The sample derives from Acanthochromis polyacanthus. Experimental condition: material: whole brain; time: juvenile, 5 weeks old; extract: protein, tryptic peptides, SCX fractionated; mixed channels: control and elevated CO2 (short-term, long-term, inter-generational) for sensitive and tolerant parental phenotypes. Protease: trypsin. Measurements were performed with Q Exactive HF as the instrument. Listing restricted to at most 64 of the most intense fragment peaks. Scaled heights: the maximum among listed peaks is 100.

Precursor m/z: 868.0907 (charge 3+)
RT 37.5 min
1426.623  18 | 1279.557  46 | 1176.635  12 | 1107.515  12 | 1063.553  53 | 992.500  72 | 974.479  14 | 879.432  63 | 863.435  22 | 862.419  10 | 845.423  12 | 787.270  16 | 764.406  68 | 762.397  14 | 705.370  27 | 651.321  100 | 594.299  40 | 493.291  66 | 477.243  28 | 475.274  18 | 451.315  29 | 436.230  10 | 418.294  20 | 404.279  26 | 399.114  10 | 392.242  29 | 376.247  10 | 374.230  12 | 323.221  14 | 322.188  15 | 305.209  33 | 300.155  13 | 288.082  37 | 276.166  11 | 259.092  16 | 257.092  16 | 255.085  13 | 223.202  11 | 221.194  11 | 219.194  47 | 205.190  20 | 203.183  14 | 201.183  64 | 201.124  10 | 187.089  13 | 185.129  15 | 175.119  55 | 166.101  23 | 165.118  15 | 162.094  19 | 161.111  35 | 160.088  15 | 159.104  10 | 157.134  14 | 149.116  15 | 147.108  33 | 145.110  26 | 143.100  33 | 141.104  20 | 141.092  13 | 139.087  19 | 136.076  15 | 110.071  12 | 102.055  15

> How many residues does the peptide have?
Residue count: 22.

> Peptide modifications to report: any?
Yes, it has an iTRAQ 8-plex tag on the N-terminus and deamidation on N8.

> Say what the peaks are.
102.055 [immonium E]; 157.134 [internal-LA-CO]; 175.119 [y1]; 185.129 [internal-LA]; 288.082 [internal-N(deam)GD]; 300.155 [internal-ALD]; 322.188 [y2]; 392.242 [b1]; 436.230 [y3]; 493.291 [b2]; 594.299 [y5]; 651.321 [y6]; 705.370 [b4]; 762.397 [b5]; 764.406 [y7]; 845.423 [b6-H2O]; 862.419 [precursor-NH3^3]; 863.435 [b6]; 879.432 [y8]; 974.479 [b7-H2O]; 1063.553 [y10]; 1107.515 [b8]; 1176.635 [y11]; 1279.557 [b10]; 1426.623 [b11]

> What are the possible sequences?
(itraq8)-STPDGTEN(deam)GDFLALDLGGTNFR
Conf.: 98%

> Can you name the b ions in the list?
b1, b2, b4, b5, b6, b8, b10 and b11.